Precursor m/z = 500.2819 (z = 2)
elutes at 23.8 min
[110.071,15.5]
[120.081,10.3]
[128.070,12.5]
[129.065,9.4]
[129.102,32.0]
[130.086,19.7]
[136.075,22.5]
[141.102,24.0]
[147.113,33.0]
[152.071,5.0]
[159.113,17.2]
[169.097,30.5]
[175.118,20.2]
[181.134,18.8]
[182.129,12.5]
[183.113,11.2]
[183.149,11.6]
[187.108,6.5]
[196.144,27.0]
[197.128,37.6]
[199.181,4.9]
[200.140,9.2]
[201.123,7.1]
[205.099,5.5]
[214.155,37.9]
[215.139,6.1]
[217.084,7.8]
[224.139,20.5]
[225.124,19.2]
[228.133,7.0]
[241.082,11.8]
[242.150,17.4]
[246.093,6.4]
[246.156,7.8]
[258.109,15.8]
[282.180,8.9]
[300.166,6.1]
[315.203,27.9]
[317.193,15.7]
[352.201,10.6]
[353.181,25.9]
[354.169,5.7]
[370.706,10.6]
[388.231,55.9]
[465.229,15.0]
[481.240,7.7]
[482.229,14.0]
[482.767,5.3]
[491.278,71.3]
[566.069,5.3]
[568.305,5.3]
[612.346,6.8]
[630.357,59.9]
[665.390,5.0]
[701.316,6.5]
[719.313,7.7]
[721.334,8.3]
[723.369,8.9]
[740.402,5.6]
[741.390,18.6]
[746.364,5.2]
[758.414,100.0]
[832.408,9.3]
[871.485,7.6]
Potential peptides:
1. QLQEIAAAR: very strong
PTMs: none
Elemental formula: C42H74N14O14
Matched intensity: 49%
Bond coverage: 6 of 8
Neutral mass: 998.549 Da
Fragment assignments: 175.118 = y(1), 246.156 = y(2), 317.193 = y(3), 388.231 = y(4), 630.357 = y(6), 758.414 = y(7), 242.150 = b(2), 300.166 = y(3)-17, 740.402 = y(7)-18, 741.390 = y(7)-17, 370.706 = y(7)-18^2, 224.139 = b(2)-18, 225.124 = b(2)-17, 352.201 = b(3)-18, 353.181 = b(3)-17, 481.240 = b(4)-18, 482.229 = b(4)-17, 214.155 = a(2), 491.278 = p-18^2, 258.109 = internal-QE

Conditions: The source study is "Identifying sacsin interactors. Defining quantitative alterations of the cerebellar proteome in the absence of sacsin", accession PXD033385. Species in the dataset: Homo sapiens and Mus musculus. Conditions of this sample: strain: C57BL/6; material: cerebellum; genotype: wild type; extract: whole tissue lysate (8 M urea); method: Orbitrap Exploris 480. Proteins were proteolysed with trypsin. The peptide ions were fragmented by HCD.